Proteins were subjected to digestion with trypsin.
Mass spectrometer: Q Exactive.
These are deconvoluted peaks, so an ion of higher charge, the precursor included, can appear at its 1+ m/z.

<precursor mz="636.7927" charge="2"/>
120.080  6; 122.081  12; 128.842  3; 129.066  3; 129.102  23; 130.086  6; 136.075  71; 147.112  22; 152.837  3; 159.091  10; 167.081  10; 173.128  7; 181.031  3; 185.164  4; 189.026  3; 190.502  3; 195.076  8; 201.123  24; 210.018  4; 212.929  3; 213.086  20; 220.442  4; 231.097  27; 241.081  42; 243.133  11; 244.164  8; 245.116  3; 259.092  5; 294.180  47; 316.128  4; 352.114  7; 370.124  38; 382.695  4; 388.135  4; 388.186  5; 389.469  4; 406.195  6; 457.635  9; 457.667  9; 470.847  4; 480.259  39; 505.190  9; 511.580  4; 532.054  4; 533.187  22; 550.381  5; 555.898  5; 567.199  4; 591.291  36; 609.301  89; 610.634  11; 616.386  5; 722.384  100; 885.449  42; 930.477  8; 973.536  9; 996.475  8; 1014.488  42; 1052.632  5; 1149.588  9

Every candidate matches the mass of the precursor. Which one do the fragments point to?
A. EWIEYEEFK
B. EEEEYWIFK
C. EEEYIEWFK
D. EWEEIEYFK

Answer: C (EEEYIEWFK). Match counts for b and y ions: 3 for A, 6 for B, 9 for C and 3 for D.

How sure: almost certain
Assigned peaks: Imm-F = 120.080, y1-H2O = 129.102, y1-NH3 = 130.086, Imm-Y = 136.075, y1 = 147.112, Imm-W = 159.091, a2 = 231.097, b2-H2O = 241.081, IE internal = 243.133, b2 = 259.092, y2 = 294.180, EW internal = 316.128, b3-H2O = 370.124, b3 = 388.135, EYI-H2O internal = 388.186, EYI internal = 406.195, y3 = 480.259, b4-H2O = 533.187, y4-H2O = 591.291, y4 = 609.301, y5 = 722.384, y6 = 885.449, y7-H2O = 996.475, y7 = 1014.488